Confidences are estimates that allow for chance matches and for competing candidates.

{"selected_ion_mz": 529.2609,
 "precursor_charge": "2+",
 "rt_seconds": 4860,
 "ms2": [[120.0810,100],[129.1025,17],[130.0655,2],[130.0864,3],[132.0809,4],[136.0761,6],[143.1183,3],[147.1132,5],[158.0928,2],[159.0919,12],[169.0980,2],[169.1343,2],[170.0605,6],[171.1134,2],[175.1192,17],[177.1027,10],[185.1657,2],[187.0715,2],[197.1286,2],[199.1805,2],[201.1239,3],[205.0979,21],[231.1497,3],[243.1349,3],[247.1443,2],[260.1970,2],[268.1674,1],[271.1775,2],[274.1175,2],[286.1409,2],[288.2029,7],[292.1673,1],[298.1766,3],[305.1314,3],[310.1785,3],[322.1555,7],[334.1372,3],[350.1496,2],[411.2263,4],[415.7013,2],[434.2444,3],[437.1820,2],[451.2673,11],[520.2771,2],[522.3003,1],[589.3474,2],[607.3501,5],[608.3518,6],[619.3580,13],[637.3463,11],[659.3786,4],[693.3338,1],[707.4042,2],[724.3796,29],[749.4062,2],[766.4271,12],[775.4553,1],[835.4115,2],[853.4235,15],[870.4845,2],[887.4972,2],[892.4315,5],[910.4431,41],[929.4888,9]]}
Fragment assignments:
175.1192  y1 +R
288.2029  y2 +L
451.2673  y3 +Y
637.3463  y4 +W
724.3796  y5 +S
853.4235  y6 +E
910.4431  y7 +G
205.0979  b2 +FG
334.1372  b3 +E
158.0928  y1-NH3
271.1775  y2-NH3
434.2444  y3-NH3
835.4115  y6-H2O
892.4315  y7-H2O
177.1027  a2
187.0715  int. GE
274.1175  int. SW
322.1555  int. WY-CO
350.1496  int. WY
437.1820  int. SWY
120.0810  imm. F
136.0761  imm. Y
159.0919  imm. W
Peptide call: FGESWYLR (0.99)
Modifications: none | Monoisotopic mass: 1056.5029 Da | Matched intensity: 68% | Bonds covered: 7 of 7 | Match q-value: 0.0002 | Neutral mass: 1056.507 Da | Residues the ladder does not order: none

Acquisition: Sample organism: Bombyx mori. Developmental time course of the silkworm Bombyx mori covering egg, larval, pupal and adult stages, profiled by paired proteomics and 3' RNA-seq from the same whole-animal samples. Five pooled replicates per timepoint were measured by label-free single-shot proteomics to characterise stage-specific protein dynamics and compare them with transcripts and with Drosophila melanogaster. Sample conditions: material: whole animal; time: pupa, day 3 post-pupation; stage: pupa. The protease used was trypsin. MS2 spectra: HCD, acquired on Orbitrap Exploris 480.